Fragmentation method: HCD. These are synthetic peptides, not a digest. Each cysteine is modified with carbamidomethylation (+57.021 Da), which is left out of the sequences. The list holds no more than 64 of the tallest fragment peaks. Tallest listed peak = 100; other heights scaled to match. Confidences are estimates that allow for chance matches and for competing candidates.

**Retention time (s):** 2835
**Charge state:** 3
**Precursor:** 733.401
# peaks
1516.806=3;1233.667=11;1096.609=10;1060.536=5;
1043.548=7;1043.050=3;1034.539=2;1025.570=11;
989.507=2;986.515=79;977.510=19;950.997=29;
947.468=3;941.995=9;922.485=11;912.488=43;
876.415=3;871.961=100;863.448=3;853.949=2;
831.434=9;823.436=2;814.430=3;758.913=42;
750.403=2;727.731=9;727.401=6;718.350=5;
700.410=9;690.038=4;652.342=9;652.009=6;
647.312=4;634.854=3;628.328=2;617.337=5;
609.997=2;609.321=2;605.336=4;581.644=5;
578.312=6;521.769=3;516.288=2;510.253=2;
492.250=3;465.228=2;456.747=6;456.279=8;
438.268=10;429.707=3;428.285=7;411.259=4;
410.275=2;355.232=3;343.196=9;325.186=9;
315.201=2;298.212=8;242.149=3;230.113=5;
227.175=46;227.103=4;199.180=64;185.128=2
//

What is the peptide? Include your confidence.
LLAGTPEPSVHALPDALNNLR
Confidence: 99%
Alternative assignments: none in contention

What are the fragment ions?
185.128 int(LA), 199.180 a2, 227.103 int(PE), 227.175 b2, 230.113 int(AGT), 242.149 int(LAG), 298.212 b3, 343.196 int(LAGT), 355.232 b4, 428.285 a5, 438.268 b5-H2O, 456.279 b5, 456.747 y8++, 510.253 int(PEPSV), 516.288 y4, 578.312 b12-H2O++, 605.336 int(PSVHAL), 617.337 y11++, 634.854 b13-H2O++, 647.312 int(PEPSVH), 700.410 y6, 727.401 precursor-H2O+++, 727.731 precursor-NH3+++, 750.403 y14-NH3++, 758.913 y14++, 814.430 y15-H2O++, 823.436 y15++, 863.448 y16-NH3++, 871.961 y16++, 912.488 y8, 922.485 y17++, 941.995 y18-H2O++, 950.997 y18++, 977.510 y19-H2O++, 986.515 y19++, 1025.570 y9, 1034.539 y20-NH3++, 1043.050 y20++, 1043.548 y20++ iso1, 1096.609 y10, 1233.667 y11

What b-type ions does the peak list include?
b2, b3, b4 and b5.

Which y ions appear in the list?
y4, y6, y8, y9, y10, y11, y14, y15, y16, y17, y18, y19 and y20.

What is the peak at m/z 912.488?
The peak at m/z 912.488 is y8: the last 8 residues (PDALNNLR), charge 1+.

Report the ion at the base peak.
At m/z 871.961: y16++, corresponding to the last 16 residues (PEPSVHALPDALNNLR), charge 2+.